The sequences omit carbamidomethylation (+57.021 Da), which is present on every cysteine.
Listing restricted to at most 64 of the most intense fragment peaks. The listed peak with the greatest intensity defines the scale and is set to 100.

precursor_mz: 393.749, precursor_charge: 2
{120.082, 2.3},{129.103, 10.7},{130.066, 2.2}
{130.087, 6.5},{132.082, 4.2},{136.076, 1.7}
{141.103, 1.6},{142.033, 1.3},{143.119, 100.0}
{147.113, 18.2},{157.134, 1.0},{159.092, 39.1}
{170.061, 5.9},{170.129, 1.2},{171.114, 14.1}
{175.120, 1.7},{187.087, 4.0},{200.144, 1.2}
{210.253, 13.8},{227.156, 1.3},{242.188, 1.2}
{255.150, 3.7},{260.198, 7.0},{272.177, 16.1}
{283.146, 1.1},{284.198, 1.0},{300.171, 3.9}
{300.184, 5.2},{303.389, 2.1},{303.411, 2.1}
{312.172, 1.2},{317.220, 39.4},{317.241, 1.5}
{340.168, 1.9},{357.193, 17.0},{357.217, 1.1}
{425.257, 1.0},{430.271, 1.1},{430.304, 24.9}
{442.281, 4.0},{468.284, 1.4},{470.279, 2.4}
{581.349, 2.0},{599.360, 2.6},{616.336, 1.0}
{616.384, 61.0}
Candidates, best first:
  GLWIGLK (prob. 98%)
Chemical formula: C39H63N9O8; Share of listed intensity explained: 85%; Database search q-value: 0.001; Neutral mass: 785.483 Da
Annotated peaks:
{120.082, 2.3} "?",{129.103, 10.7} "y1-H2O+",{130.066, 2.2} "?"
{130.087, 6.5} "y1-NH3+",{132.082, 4.2} "?",{136.076, 1.7} "?"
{141.103, 1.6} "?",{142.033, 1.3} "?",{143.119, 100.0} "a2+"
{147.113, 18.2} "y1+",{157.134, 1.0} "?",{159.092, 39.1} "immonium W"
{170.061, 5.9} "?",{170.129, 1.2} "?",{171.114, 14.1} "b2+"
{175.120, 1.7} "?",{187.087, 4.0} "?",{200.144, 1.2} "?"
{210.253, 13.8} "?",{227.156, 1.3} "?",{242.188, 1.2} "y2-H2O+"
{255.150, 3.7} "?",{260.198, 7.0} "y2+",{272.177, 16.1} "internal-LW-CO"
{283.146, 1.1} "?",{284.198, 1.0} "internal-IGL",{300.171, 3.9} "internal-LW"
{300.184, 5.2} "y5-NH3++",{303.389, 2.1} "?",{303.411, 2.1} "?"
{312.172, 1.2} "?",{317.220, 39.4} "y3+",{317.241, 1.5} "?"
{340.168, 1.9} "?",{357.193, 17.0} "b3+",{357.217, 1.1} "?"
{425.257, 1.0} "?",{430.271, 1.1} "?",{430.304, 24.9} "y4+"
{442.281, 4.0} "a4+",{468.284, 1.4} "?",{470.279, 2.4} "b4+"
{581.349, 2.0} "?",{599.360, 2.6} "y5-NH3+",{616.336, 1.0} "?"
{616.384, 61.0} "y5+"

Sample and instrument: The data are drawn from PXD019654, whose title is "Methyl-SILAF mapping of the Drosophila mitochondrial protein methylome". Taxon: Drosophila melanogaster. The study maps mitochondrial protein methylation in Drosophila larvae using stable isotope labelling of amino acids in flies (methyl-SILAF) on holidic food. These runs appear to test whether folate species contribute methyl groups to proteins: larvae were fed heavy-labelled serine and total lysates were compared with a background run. Enzymatic digestion was performed using trypsin. For these spectra the fragmentation method was HCD.